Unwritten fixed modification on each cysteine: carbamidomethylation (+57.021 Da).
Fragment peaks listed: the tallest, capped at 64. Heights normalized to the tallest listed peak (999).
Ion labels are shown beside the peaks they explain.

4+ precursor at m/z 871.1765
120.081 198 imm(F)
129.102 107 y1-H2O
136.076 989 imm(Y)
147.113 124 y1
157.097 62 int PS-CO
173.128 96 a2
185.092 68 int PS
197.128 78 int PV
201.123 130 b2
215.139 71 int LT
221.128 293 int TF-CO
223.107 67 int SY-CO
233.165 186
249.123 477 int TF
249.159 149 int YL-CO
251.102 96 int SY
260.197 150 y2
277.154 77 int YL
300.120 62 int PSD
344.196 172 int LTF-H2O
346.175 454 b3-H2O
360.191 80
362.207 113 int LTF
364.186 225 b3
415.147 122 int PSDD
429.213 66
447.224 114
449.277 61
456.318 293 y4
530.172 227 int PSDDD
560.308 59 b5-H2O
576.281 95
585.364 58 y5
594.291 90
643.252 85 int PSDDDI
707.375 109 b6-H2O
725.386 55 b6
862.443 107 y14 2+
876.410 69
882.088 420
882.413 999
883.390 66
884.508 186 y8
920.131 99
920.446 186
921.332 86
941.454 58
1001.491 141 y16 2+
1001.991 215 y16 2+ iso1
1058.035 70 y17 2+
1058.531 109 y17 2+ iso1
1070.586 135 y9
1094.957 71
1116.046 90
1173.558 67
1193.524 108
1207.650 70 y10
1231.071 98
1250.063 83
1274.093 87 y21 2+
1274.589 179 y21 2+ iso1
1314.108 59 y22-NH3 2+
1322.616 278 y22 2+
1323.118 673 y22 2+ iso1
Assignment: LSYLTFIPSDDDIYDCKVEHWGLEEPVLK
P(correct): 99%
Monoisotopic mass: 3480.6799 Da | Error: -0.9 ppm | Bonds covered: 15 of 28

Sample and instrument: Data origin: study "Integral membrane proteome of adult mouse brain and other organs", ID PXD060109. Derived from Mus musculus. Sample details: genotype: wild type; material: lung; extract: integral membrane fraction (carbonate-extracted); time: adult. Protein cleavage by trypsin.